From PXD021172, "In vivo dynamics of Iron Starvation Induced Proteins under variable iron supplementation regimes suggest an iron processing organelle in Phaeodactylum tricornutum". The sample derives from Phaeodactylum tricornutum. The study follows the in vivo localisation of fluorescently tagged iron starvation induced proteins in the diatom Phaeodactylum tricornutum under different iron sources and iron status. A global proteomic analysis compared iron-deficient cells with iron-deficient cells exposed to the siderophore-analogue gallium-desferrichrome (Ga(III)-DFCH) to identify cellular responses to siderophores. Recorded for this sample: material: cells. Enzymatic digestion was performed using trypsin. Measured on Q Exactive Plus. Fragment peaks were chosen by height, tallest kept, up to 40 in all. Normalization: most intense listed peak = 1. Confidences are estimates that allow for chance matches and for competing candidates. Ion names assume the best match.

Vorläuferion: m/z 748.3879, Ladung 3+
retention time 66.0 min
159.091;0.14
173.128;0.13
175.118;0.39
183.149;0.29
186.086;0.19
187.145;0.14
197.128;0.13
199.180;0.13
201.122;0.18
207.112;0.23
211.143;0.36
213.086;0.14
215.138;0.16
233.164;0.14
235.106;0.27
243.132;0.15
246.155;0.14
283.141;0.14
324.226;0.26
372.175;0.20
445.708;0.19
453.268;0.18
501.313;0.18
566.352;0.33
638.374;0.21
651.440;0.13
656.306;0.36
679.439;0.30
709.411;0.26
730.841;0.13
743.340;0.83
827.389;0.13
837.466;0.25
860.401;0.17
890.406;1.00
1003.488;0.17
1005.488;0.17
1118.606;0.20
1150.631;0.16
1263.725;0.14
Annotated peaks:
* 175.12 = y1+
* 186.09 = b2+
* 501.31 = y4+
* 638.37 = y5+
* 709.41 = y6+
* 837.47 = y7+
* 1150.63 = y10+
* 1263.73 = y11+
Sequence: ANSENLDHVIAEIQAHLNVR (confidence 90%)
Chemical formula: C95H155N31O32; Calculated mass: 2242.1454 Da; Error: -1.6 ppm; Backbone bonds with an ion: 8 of 19; Protein match: Acetyl-coa carboxylase (ACC1, B7G7S4); Location: 889-908; Neutral mass: 2242.142 Da